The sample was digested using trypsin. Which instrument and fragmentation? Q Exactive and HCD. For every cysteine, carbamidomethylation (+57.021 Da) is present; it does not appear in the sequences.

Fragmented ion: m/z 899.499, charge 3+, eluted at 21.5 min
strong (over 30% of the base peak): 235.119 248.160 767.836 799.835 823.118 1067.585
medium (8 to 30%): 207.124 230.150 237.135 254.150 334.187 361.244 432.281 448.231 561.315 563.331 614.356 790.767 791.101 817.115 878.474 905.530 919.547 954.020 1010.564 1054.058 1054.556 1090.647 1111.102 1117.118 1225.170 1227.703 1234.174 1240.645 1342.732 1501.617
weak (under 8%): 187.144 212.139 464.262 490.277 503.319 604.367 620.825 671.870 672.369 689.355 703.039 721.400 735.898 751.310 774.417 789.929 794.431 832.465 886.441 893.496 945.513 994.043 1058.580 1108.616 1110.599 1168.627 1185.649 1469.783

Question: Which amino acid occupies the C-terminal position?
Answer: Lysine, written K.

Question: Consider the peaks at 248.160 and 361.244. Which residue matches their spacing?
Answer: Subtraction gives 113.084, which matches the residue mass of leucine or isoleucine (L/I) (113.084).

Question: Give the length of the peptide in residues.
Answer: Residue count: 26.

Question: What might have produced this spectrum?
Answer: TKPHVNIGTIGHVDHGKTSLTAAITK 99%

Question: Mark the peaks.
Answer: {"207.124": "internal PH-CO", "212.139": "b2-H2O", "230.150": "b2", "235.119": "internal PH", "237.135": "internal HV", "248.160": "y2", "334.187": "internal PHV", "361.244": "y3", "432.281": "y4", "448.231": "internal PHVN", "464.262": "b4", "503.319": "y5", "561.315": "internal PHVNI", "563.331": "b5", "604.367": "y6", "614.356": "y12^2", "671.870": "y13^2", "672.369": "y13^2 iso1", "721.400": "y14^2", "789.929": "y15^2", "790.767": "y23^3", "791.101": "y23^3 iso1", "823.118": "y24^3", "893.496": "prec-H2O^3", "905.530": "y9", "945.513": "y19-NH3^2", "954.020": "y19^2", "1010.564": "y20^2", "1058.580": "y21-H2O^2", "1067.585": "y21^2", "1090.647": "y11", "1117.118": "y22^2", "1168.627": "b23^2", "1185.649": "y23^2", "1225.170": "b24^2", "1227.703": "y12", "1234.174": "y24^2", "1342.732": "y13", "1469.783": "b14"}